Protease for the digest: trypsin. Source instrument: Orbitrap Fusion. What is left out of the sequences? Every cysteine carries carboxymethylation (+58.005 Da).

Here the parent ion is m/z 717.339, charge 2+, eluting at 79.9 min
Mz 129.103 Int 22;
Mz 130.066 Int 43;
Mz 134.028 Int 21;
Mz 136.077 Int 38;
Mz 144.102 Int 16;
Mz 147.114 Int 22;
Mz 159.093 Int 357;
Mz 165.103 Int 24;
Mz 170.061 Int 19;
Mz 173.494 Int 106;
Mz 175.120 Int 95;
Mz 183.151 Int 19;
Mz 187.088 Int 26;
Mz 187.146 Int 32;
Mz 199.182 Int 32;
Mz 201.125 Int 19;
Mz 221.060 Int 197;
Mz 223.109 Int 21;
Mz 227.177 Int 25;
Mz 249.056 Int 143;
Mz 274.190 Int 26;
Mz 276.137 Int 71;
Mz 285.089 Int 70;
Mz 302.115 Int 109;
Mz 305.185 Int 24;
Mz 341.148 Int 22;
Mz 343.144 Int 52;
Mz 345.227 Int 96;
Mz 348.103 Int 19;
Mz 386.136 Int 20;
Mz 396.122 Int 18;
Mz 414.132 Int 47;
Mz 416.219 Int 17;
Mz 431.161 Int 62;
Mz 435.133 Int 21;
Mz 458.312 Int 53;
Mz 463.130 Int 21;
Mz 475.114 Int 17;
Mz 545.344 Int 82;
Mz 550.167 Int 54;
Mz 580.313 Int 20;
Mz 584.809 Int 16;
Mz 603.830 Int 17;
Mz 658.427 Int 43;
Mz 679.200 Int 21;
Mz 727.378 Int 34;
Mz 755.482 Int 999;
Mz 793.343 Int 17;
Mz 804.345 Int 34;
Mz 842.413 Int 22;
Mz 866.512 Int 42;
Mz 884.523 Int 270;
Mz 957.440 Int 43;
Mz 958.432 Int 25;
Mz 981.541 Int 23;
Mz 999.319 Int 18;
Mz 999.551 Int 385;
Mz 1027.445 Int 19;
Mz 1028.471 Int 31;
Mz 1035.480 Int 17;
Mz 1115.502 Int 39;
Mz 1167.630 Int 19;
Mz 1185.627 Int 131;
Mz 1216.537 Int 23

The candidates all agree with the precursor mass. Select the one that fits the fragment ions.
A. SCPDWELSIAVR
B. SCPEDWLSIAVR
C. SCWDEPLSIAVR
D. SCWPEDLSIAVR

Option C.

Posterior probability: 99%
Annotated peaks:
Imm-W	159.093
y1	175.120
int. LS	201.125
a2	221.060
b2	249.056
y2	274.190
int. WD	302.115
y3	345.227
int. CW	348.103
int. WDE	431.161
b3	435.133
y4	458.312
int. CWD	463.130
y5	545.344
b4	550.167
y10-NH3^2	584.809
y6	658.427
b5	679.200
y7	755.482
y8-H2O	866.512
y8	884.523
y9-H2O	981.541
y9	999.551
y10-H2O	1167.630
y10	1185.627